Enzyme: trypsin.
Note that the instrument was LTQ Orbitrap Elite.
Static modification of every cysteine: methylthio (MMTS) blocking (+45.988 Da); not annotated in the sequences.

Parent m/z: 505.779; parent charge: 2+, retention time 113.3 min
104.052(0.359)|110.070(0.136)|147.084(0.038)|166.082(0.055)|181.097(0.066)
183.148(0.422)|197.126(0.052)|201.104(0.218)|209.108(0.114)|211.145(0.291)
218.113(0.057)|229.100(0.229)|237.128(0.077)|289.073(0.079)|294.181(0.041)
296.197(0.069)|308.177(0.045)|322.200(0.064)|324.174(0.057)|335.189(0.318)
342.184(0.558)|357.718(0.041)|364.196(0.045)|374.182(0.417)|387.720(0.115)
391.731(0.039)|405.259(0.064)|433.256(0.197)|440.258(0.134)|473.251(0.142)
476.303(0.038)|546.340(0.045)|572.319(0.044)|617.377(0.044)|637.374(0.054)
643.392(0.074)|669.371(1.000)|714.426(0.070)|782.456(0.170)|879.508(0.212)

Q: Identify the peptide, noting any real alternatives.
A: MPLPVVHAF - 0.99

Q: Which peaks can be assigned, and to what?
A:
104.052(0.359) immonium M|110.070(0.136) immonium H|147.084(0.038) ?|166.082(0.055) ?|181.097(0.066) ?
183.148(0.422) internal-PL-CO|197.126(0.052) internal-PV|201.104(0.218) a2|209.108(0.114) ?|211.145(0.291) internal-PL
218.113(0.057) ?|229.100(0.229) b2|237.128(0.077) ?|289.073(0.079) ?|294.181(0.041) ?
296.197(0.069) internal-PVV|308.177(0.045) ?|322.200(0.064) ?|324.174(0.057) b3-H2O|335.189(0.318) y6++
342.184(0.558) b3|357.718(0.041) ?|364.196(0.045) ?|374.182(0.417) y3|387.720(0.115) b7++
391.731(0.039) y7++|405.259(0.064) ?|433.256(0.197) internal-PVVH|440.258(0.134) y8++|473.251(0.142) y4
476.303(0.038) ?|546.340(0.045) ?|572.319(0.044) y5|617.377(0.044) ?|637.374(0.054) b6
643.392(0.074) internal-PLPVVH|669.371(1.000) y6|714.426(0.070) ?|782.456(0.170) y7|879.508(0.212) y8

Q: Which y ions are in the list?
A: y3, y4, y5, y6, y7 and y8.